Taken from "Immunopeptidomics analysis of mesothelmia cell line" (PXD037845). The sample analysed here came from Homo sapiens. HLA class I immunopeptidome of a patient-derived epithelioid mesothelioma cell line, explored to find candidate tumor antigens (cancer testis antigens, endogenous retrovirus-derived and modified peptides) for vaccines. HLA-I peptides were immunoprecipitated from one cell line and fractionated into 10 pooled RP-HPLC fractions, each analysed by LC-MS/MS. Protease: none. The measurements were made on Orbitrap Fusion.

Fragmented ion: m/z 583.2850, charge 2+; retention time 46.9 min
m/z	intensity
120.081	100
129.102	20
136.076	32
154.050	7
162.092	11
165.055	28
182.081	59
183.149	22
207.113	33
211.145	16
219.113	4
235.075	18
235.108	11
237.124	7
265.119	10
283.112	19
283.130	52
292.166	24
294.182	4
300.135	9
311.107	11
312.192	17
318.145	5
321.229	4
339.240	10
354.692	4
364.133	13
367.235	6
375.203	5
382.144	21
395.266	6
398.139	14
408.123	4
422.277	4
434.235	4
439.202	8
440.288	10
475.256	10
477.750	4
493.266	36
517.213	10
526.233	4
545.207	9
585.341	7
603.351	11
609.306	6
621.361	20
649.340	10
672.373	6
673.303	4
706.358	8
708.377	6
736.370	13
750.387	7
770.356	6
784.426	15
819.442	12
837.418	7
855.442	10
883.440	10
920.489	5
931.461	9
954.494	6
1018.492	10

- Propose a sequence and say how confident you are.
  1) FSM[Oxidation]YKPITY [99%]

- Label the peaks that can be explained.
  y1 (182.081); y2 (283.130); y4 (493.266); y5 (621.361); y6 (784.426); y7 (931.461); y8 (1018.492); b2 (235.108); b3 (382.144); b4 (545.207); b5 (673.303); b6 (770.356); b7 (883.440); y2-H2O (265.119); y4-H2O (475.256); y5-H2O (603.351); y8-CH4SO (954.494); b3-CH4SO (318.145); b3-H2O (364.133); b5-CH4SO (609.306); b6-CH4SO (706.358); b7-CH4SO (819.442); b8-CH4SO (920.489); a2 (207.113); a4 (517.213); a7 (855.442); int PI-CO (183.149); int PI (211.145); int SM[Oxidation] (235.075); int M[Oxidation]Y-CO (283.112); int YK (292.166); int PIT-H2O (294.182); int M[Oxidation]Y (311.107); int PIT (312.192); int KPI (339.240); int SM[Oxidation]Y (398.139); int M[Oxidation]YK (439.202); int KPIT (440.288); int SM[Oxidation]YK (526.233); Imm-F (120.081); Imm-Y (136.076)

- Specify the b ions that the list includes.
  b2, b3, b4, b5, b6 and b7.